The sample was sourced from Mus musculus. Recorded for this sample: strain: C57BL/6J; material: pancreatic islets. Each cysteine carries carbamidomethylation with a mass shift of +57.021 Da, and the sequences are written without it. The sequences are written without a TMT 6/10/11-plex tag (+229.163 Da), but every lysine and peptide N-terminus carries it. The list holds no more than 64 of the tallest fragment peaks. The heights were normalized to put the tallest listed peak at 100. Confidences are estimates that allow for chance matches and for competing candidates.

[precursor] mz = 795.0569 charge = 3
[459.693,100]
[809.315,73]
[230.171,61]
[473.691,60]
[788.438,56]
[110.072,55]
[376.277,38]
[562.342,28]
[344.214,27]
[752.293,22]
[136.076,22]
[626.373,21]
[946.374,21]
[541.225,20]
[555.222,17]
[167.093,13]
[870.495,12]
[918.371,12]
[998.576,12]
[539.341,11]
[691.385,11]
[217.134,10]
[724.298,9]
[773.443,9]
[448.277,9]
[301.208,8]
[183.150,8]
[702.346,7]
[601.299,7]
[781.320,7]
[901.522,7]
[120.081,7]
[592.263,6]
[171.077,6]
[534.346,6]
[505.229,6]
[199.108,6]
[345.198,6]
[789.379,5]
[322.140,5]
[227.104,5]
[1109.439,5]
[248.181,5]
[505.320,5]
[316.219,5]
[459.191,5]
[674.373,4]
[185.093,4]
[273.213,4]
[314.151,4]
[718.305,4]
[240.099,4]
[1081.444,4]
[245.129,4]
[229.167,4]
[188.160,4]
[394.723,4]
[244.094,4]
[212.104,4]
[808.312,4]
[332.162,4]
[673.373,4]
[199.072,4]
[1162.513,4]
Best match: N(+0.98)CSCGHYLYPLPEGEK
Estimated probability: 0.99
Alternatives: none
Modified residues: deamidation on N1; Elemental formula: C99[13C]8H161N23[15N]2O32S2; Error: +4.1 ppm; Intensity explained: 61%; Protein's organism: Mus musculus; Order taken from the database: L8-Y9
Peak labels: y1 at 376.277; y2 at 505.320; y3 at 562.342; y4 at 691.385; y5 at 788.438; y5++ at 394.723; y6 at 901.522; y7 at 998.576; b1 at 345.198; b2 at 505.229; b3 at 592.263; b4 at 752.293; b5 at 809.315; b6 at 946.374; b6++ at 473.691; b7 at 1109.439; b7++ at 555.222; y4-H2O at 673.373; a4 at 724.298; a5 at 781.320; a6 at 918.371; a7 at 1081.444; prec-NH3+++ at 789.379; int. PE-CO at 199.108; int. PE at 227.104; imm H at 110.072; imm Y at 136.076; intact tag at 230.171